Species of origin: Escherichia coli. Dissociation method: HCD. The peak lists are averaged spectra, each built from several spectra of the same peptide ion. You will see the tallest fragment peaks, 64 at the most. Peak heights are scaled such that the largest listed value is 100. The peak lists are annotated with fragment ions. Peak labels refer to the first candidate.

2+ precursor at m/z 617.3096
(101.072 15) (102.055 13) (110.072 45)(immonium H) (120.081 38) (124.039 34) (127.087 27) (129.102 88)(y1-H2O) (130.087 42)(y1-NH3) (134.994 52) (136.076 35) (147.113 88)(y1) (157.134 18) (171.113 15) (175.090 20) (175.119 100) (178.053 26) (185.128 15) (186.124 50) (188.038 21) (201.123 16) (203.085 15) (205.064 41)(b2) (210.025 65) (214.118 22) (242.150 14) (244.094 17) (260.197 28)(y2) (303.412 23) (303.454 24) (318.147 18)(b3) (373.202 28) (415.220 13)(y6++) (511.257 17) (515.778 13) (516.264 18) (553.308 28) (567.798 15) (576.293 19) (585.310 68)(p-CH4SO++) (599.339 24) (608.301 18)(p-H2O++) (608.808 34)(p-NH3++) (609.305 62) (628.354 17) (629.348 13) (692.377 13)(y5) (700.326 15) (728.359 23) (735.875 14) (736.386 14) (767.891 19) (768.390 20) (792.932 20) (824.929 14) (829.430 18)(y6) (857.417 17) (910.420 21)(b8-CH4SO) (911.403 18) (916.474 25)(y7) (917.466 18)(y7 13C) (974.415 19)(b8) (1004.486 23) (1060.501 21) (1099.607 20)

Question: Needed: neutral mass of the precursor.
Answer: That works out to 1232.605 Da: (m/z − 1.00728) × 2.

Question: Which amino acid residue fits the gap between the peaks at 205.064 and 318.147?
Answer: The interval measures 113.083 and matches leucine or isoleucine (L/I), residue mass 113.084.

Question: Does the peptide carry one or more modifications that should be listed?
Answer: Yes. Mods: oxidation on M2 and oxidation on M7.

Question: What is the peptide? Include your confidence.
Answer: GM(+15.99)LSHWM(+15.99)VIK
Probability correct: 95%

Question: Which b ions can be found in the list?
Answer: b2, b3 and b8.

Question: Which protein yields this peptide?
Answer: Hydrogenase-2 large chain (hybC, P0ACE0), residues 480 to 489.